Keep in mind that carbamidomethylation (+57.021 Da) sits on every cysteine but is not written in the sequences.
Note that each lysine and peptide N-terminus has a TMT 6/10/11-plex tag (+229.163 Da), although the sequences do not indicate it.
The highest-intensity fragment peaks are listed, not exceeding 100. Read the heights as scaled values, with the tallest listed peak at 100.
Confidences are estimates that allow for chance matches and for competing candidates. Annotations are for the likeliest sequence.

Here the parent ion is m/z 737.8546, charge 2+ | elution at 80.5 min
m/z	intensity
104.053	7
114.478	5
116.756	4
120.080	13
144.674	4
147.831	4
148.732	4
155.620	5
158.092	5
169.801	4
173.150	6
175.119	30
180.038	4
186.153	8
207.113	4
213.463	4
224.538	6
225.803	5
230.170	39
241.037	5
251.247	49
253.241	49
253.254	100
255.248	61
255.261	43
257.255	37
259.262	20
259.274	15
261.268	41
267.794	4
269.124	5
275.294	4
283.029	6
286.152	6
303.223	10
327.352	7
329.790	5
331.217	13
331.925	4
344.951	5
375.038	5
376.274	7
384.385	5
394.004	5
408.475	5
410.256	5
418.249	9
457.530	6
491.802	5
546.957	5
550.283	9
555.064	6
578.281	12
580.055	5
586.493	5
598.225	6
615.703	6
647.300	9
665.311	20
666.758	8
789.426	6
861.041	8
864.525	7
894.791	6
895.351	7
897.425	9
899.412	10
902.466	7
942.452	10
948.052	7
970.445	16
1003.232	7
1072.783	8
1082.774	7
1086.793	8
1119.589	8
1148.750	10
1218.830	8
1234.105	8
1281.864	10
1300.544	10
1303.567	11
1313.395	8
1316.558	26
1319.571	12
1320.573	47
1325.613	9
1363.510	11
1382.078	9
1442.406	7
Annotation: 175.12 (y1), 897.43 (y8), 331.22 (b1), 418.25 (b2), 578.28 (b3), 665.31 (b4), 899.41 (b6), 970.45 (b7), 158.09 (y1-NH3), 286.15 (y2-NH3), 647.30 (b4-H2O), 303.22 (a1), 550.28 (a3), 942.45 (a7), 104.05 (imm(M)), 120.08 (imm(F)), 230.17 (whole tag)
Putative IDs:
#1 TSCSFSAAMQR, secure, 99%
PTMs: only the fixed ones
Intensity explained: 20%
Bond coverage: 7 of 10
From protein: Multifunctional protein CAD (MGAL_10B027327, A0A8B6FPV1)
Measured neutral mass: 1473.695 Da
Residues the ladder does not order: F5-S6, A8-Q10

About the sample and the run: The origin of the sample is Mytilus galloprovincialis. Protease used: trypsin. Acquisition was done on LTQ Orbitrap Elite.